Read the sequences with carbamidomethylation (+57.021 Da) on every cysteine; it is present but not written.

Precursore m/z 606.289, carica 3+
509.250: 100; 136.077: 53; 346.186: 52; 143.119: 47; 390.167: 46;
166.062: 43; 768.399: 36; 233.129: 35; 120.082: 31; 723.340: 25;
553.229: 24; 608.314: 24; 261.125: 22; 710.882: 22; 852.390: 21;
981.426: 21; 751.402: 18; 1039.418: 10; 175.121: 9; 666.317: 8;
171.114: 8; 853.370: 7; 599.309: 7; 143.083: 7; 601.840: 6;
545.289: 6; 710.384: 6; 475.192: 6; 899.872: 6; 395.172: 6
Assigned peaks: 175.12 y1 +R | 346.19 y3 +GN | 509.25 y4 +Y | 608.31 y5 +V | 852.39 y7 +ED | 981.43 y8 +E | 171.11 b2 +GI | 723.34 b6 | 143.12 a2 | 233.13 int. PY-CO | 261.13 int. PY | 390.17 int. PYE | 553.23 int. PYEY | 666.32 int. PYEYI | 136.08 Y immonium
Proposed sequence: GIPYEYIEEDVYGNR
Reliability: high
Bond coverage: 8 of 14 | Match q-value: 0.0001 | Measured neutral mass: 1815.845 Da

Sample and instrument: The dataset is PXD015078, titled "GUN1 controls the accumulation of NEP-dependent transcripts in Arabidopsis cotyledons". Biological source: Arabidopsis thaliana. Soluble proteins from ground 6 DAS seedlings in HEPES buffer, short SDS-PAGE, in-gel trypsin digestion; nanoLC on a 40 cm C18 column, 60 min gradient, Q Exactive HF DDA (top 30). The digesting enzyme was trypsin.